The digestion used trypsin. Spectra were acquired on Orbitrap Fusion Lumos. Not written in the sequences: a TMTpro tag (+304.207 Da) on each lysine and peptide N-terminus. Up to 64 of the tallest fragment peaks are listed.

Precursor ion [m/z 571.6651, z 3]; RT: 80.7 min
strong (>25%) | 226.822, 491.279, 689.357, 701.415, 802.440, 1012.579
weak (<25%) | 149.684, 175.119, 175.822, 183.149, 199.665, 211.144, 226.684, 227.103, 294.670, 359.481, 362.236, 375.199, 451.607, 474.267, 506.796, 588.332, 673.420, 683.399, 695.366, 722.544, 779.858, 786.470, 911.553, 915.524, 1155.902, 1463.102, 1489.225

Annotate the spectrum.
175.119 y1, 375.199 y3, 474.267 y4, 689.357 y6, 802.440 y7, 915.524 y8, 1012.579 y9, 506.796 y9(2+), 362.236 b1, 491.279 b2, 588.332 b3, 701.415 b4, 911.553 b6, 683.399 b4-H2O, 673.420 a4, 183.149 internal PL-CO, 211.144 internal PL, 227.103 internal EP

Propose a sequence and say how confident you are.
GEPLPLLSQVAER
Probability: 99%
Other contenders: none found

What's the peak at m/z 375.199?
m/z 375.199: y3, the last 3 residues (AER), charge 1+.